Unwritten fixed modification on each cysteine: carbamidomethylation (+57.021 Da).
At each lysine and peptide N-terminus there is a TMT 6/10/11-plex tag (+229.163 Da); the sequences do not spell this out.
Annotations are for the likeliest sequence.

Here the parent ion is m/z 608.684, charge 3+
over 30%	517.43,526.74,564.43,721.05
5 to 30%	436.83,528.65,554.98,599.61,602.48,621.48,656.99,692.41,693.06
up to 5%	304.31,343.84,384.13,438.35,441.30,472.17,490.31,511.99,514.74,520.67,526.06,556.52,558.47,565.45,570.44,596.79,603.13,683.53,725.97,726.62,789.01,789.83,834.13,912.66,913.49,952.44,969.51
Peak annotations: 384.13: y3, 436.83: b4^2+, 526.74: b12^3+, 564.43: b7^2+, 621.48: b8^2+, 656.99: b9^2+, 692.41: b10^2+, 721.05: b11^2+, 952.44: y10
Proposed peptides: {"KVADALANAAGHLD": 0.99}
Molecular formula: C74[13C]8H136N20[15N]2O24; Calculated mass: 1823.0307 Da; Intensity explained: 65%; Backbone bonds with an ion: 7 of 13; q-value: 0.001

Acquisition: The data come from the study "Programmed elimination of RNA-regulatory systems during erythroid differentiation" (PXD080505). Organisms in this study: Homo sapiens and Mus musculus. Cleaved with trypsin. The method of fragmentation was CID. Fragment m/z values are accurate only to about 0.5.